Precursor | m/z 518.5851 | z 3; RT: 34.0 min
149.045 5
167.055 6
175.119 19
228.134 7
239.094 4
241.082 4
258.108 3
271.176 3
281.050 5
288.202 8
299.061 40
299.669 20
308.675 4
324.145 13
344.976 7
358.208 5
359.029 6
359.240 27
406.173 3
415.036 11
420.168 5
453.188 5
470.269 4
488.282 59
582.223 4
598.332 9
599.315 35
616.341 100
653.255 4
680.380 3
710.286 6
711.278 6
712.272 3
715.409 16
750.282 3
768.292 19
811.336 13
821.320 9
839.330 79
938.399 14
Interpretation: WHQ(+0.98)EEGAVQEALR
ID confidence: 98%
Modifications: deamidation on Q3
Intensity explained: 81%
Protein match: Testis-specific serine kinase substrate (TSKS, Q9UJT2)
Residues: 341-353
Species: Homo sapiens
Order taken from the database: W1-H2
Fragment ions:
175.12: y1
228.13: internal VQ
258.11: internal QE
271.18: y2-NH3
288.20: y2
299.67: y5-H2O 2+
308.68: y5 2+
324.15: b2
358.21: y6 2+
359.24: y3
420.17: b7 2+
453.19: b3
470.27: y4-H2O
488.28: y4
598.33: y5-H2O
599.32: y5-NH3
616.34: y5
711.28: b5
715.41: y6
750.28: b6-H2O
768.29: b6
811.34: a7
821.32: b7-H2O
839.33: b7
938.40: b8

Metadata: Organism: Homo sapiens. Proteolytic enzyme: trypsin. Fragmentation method: HCD.